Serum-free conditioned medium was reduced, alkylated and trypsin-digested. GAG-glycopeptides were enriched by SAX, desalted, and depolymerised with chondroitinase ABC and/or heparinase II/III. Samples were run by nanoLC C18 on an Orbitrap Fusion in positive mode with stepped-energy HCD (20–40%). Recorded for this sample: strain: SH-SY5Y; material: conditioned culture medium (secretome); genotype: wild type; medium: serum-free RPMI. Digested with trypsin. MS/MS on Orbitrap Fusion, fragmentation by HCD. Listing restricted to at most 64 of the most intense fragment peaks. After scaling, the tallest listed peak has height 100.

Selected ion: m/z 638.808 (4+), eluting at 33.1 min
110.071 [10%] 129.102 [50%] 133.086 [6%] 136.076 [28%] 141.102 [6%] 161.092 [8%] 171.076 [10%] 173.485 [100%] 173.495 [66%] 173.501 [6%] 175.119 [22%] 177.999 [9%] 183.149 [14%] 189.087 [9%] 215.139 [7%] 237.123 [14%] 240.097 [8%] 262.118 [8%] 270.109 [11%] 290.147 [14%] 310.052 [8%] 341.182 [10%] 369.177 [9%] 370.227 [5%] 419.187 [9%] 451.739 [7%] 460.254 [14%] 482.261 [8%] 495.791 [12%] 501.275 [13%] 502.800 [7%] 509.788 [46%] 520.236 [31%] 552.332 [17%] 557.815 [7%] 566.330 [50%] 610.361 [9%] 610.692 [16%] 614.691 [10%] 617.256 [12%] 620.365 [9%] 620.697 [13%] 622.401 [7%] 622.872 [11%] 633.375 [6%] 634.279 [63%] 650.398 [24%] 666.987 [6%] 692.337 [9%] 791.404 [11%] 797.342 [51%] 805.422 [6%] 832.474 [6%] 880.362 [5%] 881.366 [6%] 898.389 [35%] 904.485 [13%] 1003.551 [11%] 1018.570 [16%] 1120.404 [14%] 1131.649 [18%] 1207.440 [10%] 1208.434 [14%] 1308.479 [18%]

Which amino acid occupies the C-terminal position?
R, arginine.

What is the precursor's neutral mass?
2551.203 Da, the result of (m/z minus 1.00728) times 4.

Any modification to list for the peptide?
Yes, this peptide has cysteinylation on C15.

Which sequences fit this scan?
KVVSVHPGDVLITSC(cys)TYNTEDR (strong)

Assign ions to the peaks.
634.279 (y5) | 797.342 (y6) | 566.330 (b11(2+)) | 509.788 (b10(2+)) | 898.389 (y7) | 520.236 (y4) | 136.076 (imm Y) | 650.398 (b6) | 175.119 (y1) | 1131.649 (b11) | 1308.479 (y10) | 1018.570 (b10) | 1120.404 (y8) | 460.254 (b9(2+)) | 290.147 (y2) | 1208.434 (y9+i) | 501.275 (b10-17(2+)) | 617.256 (y5-17) | 270.109 (int. PGD) | 622.872 (b12(2+)) | 1207.440 (y9) | 110.071 (imm H) | 171.076 (int. TS-18) | 369.177 (int. PGDV) | 419.187 (y3) | 189.087 (int. TS) | 310.052 (int. SC(cys)) | 482.261 (int. PGDVL) | 161.092 (int. TS-28) | 557.815 (b11-17(2+)) | 215.139 (int. IT) | 622.401 (a6) | 451.739 (b9-17(2+)) | 633.375 (b6-17) | 881.366 (y7-17)

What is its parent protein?
Dopamine beta-hydroxylase (DBH, P09172), residues 452 to 473.

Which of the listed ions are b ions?
b6, b9, b10, b11 and b12.

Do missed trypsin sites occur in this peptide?
After K1; 1 in total.

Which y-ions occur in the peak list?
y1, y2, y3, y4, y5, y6, y7, y8, y9 and y10.